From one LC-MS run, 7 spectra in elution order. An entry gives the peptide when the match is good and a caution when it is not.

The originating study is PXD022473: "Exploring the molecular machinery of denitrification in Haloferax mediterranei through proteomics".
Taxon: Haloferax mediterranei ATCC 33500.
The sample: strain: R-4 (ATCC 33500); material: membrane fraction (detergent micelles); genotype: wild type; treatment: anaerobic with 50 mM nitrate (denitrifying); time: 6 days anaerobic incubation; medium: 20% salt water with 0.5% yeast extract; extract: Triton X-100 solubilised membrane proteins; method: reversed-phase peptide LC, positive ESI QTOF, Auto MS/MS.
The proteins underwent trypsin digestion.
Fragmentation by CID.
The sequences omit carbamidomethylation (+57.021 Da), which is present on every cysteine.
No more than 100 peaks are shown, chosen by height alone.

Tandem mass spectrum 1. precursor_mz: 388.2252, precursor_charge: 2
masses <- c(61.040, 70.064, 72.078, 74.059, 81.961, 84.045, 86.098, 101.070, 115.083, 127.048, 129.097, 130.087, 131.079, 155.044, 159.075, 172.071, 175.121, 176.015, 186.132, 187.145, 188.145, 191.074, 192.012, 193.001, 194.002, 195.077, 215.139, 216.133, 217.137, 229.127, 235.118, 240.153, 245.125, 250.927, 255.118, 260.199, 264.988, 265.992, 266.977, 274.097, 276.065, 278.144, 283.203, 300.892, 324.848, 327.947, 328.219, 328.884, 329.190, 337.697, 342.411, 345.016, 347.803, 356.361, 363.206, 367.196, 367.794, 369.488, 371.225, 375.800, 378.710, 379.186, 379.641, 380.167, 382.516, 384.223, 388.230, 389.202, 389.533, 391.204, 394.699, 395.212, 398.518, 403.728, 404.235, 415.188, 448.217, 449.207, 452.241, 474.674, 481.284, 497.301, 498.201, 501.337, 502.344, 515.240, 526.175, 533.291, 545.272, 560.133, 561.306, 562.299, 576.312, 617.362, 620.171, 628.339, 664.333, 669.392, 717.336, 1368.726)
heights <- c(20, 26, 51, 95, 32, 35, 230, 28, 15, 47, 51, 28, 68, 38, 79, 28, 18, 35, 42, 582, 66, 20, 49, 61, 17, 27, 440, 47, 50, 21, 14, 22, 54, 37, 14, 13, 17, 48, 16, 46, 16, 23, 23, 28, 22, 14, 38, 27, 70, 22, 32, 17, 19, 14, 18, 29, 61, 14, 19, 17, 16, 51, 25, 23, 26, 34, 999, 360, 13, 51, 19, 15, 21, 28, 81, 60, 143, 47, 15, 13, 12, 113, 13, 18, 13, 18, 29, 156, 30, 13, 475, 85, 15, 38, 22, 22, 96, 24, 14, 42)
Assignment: TIIGPM[Oxidation]K
ID confidence: moderate
What each peak is:
  391.204 y3
  448.217 y4
  561.306 y5
  337.697 y6^2
  215.139 b2
  328.219 b3
  130.087 y1-NH3
  384.223 y4-CH4SO
  329.190 y6-NH3^2
  74.059 a1
  187.145 a2
  70.064 Imm-P
  86.098 Imm-L/I

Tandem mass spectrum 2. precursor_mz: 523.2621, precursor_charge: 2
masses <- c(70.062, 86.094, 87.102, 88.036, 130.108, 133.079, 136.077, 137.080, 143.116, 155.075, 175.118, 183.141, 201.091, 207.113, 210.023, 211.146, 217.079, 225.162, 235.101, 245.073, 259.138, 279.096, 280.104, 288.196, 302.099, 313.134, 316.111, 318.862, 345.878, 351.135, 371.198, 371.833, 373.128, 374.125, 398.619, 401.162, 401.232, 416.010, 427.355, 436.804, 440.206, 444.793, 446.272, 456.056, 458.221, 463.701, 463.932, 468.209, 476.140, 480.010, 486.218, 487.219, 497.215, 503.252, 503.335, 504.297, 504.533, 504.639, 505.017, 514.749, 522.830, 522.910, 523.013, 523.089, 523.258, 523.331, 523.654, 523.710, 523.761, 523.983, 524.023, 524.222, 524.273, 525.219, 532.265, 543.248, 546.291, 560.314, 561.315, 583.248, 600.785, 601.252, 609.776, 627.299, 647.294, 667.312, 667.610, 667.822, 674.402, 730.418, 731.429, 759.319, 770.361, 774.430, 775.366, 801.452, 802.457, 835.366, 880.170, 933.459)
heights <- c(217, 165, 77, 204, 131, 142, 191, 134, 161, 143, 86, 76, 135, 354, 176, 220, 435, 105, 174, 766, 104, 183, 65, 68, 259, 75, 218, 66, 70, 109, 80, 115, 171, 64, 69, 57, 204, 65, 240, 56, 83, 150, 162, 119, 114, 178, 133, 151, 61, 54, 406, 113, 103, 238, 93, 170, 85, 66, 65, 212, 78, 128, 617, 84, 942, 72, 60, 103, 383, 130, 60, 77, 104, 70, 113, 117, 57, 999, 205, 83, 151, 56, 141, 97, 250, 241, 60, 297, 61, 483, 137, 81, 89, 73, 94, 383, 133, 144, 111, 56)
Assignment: DEAGLGGAVTR
ID confidence: high
What each peak is:
  175.118 y1
  446.272 y4
  560.314 y6
  730.418 y8
  801.452 y9
  401.232 y9^2
  245.073 b2
  316.111 b3
  373.128 b4
  486.218 b5
  543.248 b6
  770.361 b9
  259.138 y2-NH3
  468.209 b5-H2O
  525.219 b6-H2O
  217.079 a2
  458.221 a5
  514.749 parent-NH3^2
  86.094 Imm-L/I
  487.219 b5 13C
  561.315 y6 13C
  802.457 y9 13C

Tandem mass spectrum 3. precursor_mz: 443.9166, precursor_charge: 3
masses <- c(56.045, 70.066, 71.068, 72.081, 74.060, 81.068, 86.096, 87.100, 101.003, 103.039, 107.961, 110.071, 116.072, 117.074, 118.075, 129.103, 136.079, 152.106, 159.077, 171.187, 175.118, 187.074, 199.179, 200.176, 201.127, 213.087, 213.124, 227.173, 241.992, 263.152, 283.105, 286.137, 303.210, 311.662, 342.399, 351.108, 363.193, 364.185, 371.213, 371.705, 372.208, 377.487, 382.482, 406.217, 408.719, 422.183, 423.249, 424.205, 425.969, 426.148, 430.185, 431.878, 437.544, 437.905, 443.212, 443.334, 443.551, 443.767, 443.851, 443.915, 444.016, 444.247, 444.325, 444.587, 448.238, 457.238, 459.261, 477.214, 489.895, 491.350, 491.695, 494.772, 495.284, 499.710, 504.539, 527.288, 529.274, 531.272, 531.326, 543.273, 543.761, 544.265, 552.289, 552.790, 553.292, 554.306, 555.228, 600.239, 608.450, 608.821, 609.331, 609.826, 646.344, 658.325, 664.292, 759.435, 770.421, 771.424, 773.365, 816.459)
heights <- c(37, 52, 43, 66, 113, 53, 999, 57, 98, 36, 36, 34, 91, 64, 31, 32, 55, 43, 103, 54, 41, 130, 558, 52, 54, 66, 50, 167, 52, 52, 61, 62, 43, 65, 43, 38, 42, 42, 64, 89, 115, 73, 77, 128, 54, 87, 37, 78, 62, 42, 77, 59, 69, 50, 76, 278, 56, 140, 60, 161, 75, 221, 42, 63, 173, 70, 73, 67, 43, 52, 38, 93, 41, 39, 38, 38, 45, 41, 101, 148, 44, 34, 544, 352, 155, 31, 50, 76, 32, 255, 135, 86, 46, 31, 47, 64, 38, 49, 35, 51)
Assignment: LIDATGLDIDRK
ID confidence: very high
What each peak is:
  74.060 y1^2
  303.210 y2
  531.326 y4
  646.344 y5
  759.435 y6
  816.459 y7
  459.261 y8^2
  494.772 y9^2
  552.289 y10^2
  608.821 y11^2
  227.173 b2
  129.103 y1-H2O
  371.213 y6-H2O^2
  371.705 y6-NH3^2
  543.273 y10-H2O^2
  199.179 a2
  437.905 parent-H2O^3
  443.915 parent^3
  159.077 internal-TG
  286.137 internal-GLD
  86.096 Imm-L/I
  87.100 Imm-L/I 13C
  444.247 parent^3 13C
  552.790 y10^2 13C
  553.292 y10^2 13C2

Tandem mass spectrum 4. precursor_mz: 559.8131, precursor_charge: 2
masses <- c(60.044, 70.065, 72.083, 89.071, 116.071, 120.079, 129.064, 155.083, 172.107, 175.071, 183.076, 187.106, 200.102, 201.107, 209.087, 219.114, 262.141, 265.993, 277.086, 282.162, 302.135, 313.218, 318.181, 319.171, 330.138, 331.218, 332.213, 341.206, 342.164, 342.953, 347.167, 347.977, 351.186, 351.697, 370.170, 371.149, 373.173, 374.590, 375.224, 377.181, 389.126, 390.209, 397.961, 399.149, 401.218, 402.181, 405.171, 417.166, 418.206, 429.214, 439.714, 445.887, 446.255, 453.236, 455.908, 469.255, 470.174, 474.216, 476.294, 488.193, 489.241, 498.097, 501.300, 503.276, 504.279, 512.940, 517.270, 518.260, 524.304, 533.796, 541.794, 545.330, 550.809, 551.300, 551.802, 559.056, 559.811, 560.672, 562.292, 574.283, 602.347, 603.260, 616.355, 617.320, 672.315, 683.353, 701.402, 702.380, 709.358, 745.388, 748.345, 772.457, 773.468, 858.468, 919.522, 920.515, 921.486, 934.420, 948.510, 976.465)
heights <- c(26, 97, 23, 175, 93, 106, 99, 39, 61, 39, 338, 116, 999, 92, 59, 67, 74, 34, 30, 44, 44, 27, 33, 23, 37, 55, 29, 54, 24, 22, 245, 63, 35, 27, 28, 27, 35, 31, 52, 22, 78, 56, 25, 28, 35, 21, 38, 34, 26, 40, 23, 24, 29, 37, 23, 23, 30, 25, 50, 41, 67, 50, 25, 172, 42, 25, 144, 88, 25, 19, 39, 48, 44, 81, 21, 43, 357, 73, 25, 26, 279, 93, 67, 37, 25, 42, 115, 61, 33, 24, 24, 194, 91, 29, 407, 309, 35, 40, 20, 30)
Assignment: AQFAVVGAIDK
ID confidence: very high
What each peak is:
  262.141 y2
  375.224 y3
  446.255 y4
  503.276 y5
  602.347 y6
  772.457 y8
  919.522 y9
  524.304 y10^2
  200.102 b2
  347.167 b3
  418.206 b4
  517.270 b5
  616.355 b6
  183.076 b2-NH3
  330.138 b3-NH3
  172.107 a2
  319.171 a3
  550.809 parent-H2O^2
  551.300 parent-NH3^2
  559.811 parent^2
  129.064 internal-GA
  219.114 internal-FA
  318.181 internal-FAV
  72.083 Imm-V
  120.079 Imm-F
  201.107 b2 13C
  504.279 y5 13C
  551.802 parent-NH3^2 13C
Another precursor seems to contribute: ADFAIETGEAP, 2+, precursor 560.76. Ions: y1 116.071, y2 187.106, y4 373.173, y5 474.216, b5 518.260, y6 603.260, b7 748.345

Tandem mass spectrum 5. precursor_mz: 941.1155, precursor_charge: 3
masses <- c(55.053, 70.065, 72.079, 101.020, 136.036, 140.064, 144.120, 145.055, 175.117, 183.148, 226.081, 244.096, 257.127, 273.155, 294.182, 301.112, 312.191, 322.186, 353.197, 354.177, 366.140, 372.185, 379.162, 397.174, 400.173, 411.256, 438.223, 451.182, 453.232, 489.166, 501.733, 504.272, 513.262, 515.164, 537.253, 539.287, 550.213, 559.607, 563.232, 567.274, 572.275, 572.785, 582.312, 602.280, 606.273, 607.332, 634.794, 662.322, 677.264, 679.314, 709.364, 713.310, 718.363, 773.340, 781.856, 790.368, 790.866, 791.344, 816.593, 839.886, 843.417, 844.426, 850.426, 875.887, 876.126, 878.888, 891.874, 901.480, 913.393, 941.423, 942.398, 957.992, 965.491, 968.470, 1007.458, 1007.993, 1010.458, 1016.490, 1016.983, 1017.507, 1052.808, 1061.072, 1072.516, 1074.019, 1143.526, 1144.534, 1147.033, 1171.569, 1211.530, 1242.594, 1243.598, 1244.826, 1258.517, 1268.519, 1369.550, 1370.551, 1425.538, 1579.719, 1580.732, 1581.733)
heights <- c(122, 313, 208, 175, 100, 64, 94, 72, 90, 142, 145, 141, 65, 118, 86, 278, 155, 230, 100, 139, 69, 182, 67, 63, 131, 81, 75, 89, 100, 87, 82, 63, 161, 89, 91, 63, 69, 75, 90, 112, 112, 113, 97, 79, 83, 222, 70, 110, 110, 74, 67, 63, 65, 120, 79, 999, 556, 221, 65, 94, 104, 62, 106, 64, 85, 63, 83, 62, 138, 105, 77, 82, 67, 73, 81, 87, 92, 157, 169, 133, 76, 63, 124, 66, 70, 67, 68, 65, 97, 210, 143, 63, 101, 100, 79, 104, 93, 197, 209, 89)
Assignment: DQGVIYNPGGAAVPITGSNCNEWVFR
ID confidence: very high
What each peak is:
  175.117 y1
  322.186 y2
  607.332 y4
  850.426 y6
  1010.458 y7
  1211.530 y9
  606.273 y9^2
  1268.519 y10
  1579.719 y13
  839.886 y14^2
  1016.490 y19^2
  244.096 b2
  301.112 b3
  400.173 b4
  513.262 b5
  790.368 b7
  1072.516 b11
  1143.526 b12
  1242.594 b13
  718.363 y5-H2O
  781.856 y13-NH3^2
  1007.993 y19-NH3^2
  226.081 b2-H2O
  773.340 b7-NH3
  372.185 a4
  294.182 internal-PIT-H2O
  312.191 internal-PIT
  354.177 internal-PGGAA
  411.256 internal-VPIT
  70.065 Imm-P
  72.079 Imm-V
  1016.983 y19^2 13C
  1144.534 b12 13C
  1243.598 b13 13C
  1580.732 y13 13C
  1581.733 y13 13C2

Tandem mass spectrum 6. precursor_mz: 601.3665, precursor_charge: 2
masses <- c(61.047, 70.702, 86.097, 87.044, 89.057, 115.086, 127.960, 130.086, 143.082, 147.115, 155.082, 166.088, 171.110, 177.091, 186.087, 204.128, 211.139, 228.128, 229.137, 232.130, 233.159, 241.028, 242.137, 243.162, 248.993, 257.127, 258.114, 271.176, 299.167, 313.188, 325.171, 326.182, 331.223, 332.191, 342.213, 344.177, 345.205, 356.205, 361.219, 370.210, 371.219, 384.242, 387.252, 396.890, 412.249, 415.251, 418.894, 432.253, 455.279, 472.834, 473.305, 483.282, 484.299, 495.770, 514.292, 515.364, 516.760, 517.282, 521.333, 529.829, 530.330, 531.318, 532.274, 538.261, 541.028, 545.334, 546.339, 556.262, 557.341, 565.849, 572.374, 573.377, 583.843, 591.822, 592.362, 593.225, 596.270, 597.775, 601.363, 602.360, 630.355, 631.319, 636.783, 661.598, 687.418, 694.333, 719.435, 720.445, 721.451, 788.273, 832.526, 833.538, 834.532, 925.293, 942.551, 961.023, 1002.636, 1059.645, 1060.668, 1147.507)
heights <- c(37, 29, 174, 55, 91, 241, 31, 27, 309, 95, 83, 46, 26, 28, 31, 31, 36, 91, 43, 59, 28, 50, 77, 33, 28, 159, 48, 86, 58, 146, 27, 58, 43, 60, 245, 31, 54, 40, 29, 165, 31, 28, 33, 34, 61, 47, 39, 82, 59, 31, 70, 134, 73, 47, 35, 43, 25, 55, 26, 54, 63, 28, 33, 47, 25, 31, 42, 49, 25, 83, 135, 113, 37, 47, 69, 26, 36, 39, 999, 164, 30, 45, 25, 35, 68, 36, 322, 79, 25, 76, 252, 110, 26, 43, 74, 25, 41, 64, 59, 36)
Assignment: AAGGLLFGALALK
ID confidence: very high
What each peak is:
  147.115 y1
  515.364 y5
  572.374 y6
  719.435 y7
  832.526 y8
  473.305 y9^2
  1002.636 y10
  1059.645 y11
  530.330 y11^2
  565.849 y12^2
  143.082 b2
  257.127 b4
  370.210 b5
  483.282 b6
  630.355 b7
  942.551 b11
  130.086 y1-NH3
  557.341 y12-NH3^2
  115.086 a2
  342.213 a5
  602.360 a7
  592.362 parent-H2O^2
  186.087 internal-AGG
  313.188 internal-GALA
  86.097 Imm-L/I
  720.445 y7 13C
  721.451 y7 13C2

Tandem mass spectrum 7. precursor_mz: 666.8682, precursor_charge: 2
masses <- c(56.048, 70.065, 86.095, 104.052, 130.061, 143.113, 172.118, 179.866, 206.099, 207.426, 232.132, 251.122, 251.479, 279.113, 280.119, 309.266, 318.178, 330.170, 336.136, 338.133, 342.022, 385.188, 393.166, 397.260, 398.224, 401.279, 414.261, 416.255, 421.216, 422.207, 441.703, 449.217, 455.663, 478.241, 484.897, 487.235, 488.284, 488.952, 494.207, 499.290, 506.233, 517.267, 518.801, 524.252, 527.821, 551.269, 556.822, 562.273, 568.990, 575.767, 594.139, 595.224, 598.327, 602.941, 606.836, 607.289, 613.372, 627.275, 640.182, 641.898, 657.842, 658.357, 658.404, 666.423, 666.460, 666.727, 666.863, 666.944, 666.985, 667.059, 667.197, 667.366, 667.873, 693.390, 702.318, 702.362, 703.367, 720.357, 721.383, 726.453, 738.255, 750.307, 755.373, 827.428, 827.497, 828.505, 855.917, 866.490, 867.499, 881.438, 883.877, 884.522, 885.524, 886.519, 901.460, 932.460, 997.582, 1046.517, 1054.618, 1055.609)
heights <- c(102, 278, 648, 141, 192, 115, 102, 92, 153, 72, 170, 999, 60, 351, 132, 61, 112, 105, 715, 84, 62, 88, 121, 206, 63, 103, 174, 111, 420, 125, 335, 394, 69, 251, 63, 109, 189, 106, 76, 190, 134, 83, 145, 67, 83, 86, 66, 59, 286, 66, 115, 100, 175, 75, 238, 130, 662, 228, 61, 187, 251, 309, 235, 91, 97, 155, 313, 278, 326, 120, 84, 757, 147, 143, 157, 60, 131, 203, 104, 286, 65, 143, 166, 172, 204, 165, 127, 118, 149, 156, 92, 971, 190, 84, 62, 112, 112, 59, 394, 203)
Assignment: MFGIGTLPDLLR
ID confidence: very high
What each peak is:
  401.279 y3
  613.372 y5
  726.453 y6
  827.497 y7
  884.522 y8
  1054.618 y10
  527.821 y10^2
  279.113 b2
  336.136 b3
  449.217 b4
  506.233 b5
  607.289 b6
  932.460 b9
  499.290 y4-NH3
  867.499 y8-NH3
  518.801 y10-H2O^2
  702.362 b7-H2O
  251.122 a2
  658.357 parent-NH3^2
  318.178 internal-FGI
  70.065 Imm-P
  86.095 Imm-L/I
  104.052 Imm-M
  280.119 b2 13C
  828.505 y7 13C
  885.524 y8 13C
  886.519 y8 13C2